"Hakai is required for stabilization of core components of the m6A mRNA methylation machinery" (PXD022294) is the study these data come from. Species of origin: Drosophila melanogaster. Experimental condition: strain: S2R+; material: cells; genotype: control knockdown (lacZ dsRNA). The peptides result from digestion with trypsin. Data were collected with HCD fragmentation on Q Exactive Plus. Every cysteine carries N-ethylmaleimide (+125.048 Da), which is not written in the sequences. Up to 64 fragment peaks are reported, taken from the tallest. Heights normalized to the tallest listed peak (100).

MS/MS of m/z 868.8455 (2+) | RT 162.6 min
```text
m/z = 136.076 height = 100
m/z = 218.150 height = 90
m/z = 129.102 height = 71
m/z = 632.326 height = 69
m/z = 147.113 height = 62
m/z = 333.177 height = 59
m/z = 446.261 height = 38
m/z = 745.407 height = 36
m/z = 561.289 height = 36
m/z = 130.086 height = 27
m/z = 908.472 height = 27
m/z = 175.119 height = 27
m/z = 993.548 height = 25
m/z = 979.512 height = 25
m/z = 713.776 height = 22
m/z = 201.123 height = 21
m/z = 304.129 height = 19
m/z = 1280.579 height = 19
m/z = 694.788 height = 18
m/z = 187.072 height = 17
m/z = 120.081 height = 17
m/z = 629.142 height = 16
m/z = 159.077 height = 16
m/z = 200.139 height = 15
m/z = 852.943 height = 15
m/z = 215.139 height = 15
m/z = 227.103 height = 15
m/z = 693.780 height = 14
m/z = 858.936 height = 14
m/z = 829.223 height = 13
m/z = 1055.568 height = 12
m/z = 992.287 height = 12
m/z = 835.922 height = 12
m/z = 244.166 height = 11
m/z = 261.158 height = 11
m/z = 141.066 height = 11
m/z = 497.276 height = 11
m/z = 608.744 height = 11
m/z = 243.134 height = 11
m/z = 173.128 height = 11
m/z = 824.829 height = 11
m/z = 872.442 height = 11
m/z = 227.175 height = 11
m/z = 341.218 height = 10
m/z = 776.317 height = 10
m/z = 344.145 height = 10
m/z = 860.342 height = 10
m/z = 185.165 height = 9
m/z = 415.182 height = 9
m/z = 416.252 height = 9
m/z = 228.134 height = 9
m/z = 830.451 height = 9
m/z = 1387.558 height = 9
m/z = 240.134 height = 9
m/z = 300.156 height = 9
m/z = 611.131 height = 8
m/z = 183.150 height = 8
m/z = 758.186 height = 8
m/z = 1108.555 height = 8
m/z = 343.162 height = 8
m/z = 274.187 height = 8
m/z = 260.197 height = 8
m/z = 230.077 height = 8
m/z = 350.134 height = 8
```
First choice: DAYPEEAYIADLDAK, carrying an iron(III) ion in place of three protons (+52.911 Da) at an undetermined site (confidence 0.90)
Ions assigned:
y_1-H2O 129.102
y_1-NH3 130.086
immonium Y 136.076
y_1 147.113
a_2 159.077
b_2 187.072
y_2-H2O 200.139
y_2-NH3 201.123
y_2 218.150
int IAD 300.156
y_3 333.177
int DLD 344.145
b_3 350.134
int ADLD 415.182
y_4 446.261
y_5 561.289
b_5-H2O 611.131
b_5 629.142
y_6 632.326
y_7 745.407
b_6 758.186
b_7 829.223
precursor-NH3++ 860.342
y_8 908.472
y_9 979.512
b_8 992.287
y_10 1108.555
y_12 1387.558